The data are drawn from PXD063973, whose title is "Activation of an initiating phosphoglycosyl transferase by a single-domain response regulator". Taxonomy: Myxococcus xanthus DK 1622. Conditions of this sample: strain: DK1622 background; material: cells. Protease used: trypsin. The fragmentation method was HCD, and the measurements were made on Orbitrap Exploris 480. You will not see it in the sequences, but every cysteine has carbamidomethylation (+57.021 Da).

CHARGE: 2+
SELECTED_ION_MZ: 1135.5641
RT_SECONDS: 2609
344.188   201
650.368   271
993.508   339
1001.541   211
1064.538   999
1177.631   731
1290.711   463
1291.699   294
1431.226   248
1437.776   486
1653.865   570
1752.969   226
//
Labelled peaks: y6 650.368, y9 993.508, y10 1064.538, y11 1177.631, y12 1290.711, y13 1437.776, y15 1653.865
Matches:
1) EATSEVDTFLIADEVFTGLGR | 90%
Mods: none
Molecular formula: C100H156N24O36
Backbone bonds with an ion: 7 of 20
Protein match: Adenosylmethionine-8-amino-7-oxononanoate aminotransferase (bioA, Q1DFH5)
Protein positions: 244-264
Taxon: Myxococcus xanthus
Neutral mass: 2269.114 Da
Order not shown by the fragments: E1-V6, D7-T8, D13-V15, F16-R21